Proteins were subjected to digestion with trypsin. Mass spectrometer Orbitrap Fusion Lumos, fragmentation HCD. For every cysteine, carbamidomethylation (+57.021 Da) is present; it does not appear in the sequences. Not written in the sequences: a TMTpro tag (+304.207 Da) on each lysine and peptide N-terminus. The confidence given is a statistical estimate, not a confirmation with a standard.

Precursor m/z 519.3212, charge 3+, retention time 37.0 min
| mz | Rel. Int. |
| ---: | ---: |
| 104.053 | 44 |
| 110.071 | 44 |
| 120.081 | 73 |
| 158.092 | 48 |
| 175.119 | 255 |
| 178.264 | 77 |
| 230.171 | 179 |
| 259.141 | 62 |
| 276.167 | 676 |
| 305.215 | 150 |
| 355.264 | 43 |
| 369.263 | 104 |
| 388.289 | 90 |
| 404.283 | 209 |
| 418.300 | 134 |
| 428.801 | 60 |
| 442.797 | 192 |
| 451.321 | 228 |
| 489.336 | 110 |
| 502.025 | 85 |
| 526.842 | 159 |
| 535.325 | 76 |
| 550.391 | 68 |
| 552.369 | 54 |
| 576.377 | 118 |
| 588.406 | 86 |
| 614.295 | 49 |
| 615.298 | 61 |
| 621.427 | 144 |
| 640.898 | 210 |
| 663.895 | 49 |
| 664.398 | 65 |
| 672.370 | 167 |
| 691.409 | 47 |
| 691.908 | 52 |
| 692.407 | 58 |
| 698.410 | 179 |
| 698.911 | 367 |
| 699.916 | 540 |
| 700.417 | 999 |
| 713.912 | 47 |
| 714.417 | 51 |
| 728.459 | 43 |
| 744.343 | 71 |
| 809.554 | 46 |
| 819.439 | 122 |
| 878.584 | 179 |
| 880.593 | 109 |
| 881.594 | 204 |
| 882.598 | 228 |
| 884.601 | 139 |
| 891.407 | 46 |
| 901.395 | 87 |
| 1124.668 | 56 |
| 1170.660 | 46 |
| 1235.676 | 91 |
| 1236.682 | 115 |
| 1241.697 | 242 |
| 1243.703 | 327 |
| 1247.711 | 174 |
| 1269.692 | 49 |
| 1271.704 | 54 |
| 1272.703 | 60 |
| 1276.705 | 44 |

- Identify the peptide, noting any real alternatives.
  KFPAVETR (99%)

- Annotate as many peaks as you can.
  120.081 immonium F, 158.092 y1-NH3, 175.119 y1, 259.141 y2-NH3, 276.167 y2, 305.215 whole tag, 369.263 b1 2+, 442.797 b2 2+, 526.842 b4 2+, 576.377 b5 2+, 640.898 b6 2+, 672.370 y6, 819.439 y7